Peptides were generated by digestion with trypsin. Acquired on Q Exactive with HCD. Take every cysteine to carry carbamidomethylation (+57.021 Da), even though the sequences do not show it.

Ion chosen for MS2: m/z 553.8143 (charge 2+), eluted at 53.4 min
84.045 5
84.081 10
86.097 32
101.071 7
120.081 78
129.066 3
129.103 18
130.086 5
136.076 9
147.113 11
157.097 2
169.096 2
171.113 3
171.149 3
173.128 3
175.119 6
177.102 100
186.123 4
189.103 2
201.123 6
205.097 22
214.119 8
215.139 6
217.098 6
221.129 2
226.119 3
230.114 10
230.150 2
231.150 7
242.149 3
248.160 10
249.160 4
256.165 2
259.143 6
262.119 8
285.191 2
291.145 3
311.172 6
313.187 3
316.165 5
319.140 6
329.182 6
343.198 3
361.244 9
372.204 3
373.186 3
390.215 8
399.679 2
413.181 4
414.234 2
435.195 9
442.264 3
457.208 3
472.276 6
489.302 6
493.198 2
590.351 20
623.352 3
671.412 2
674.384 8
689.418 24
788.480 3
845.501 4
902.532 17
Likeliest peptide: GFGGVVTQLTK (99%)
Molecular formula: C50H83N13O15 | Precursor error: +0.8 ppm | Matched intensity: 80% | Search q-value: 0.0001 | Measured neutral mass: 1105.614 Da
What each peak is: y1 147.113, y2 248.160, y3 361.244, y4 489.302, y5 590.351, y6 689.418, y7 788.480, y8 845.501, y9 902.532, b2 205.097, b3 262.119, b4 319.140, y1-18 129.103, y1-17 130.086, y2-18 230.150, y4-17 472.276, y6-18 671.412, a2 177.102, a4 291.145, GV internal 157.097, VT-28 internal 173.128, VT internal 201.123, GGV internal 214.119, LT internal 215.139, TQ internal 230.114, QL internal 242.149, GVV internal 256.165, VTQ-18 internal 311.172, GGVV internal 313.187, VTQ internal 329.182, TQL internal 343.198, VTQL internal 442.264, immonium Q-17 84.045, immonium K-17 84.081, immonium L/I 86.097, immonium Q 101.071, immonium F 120.081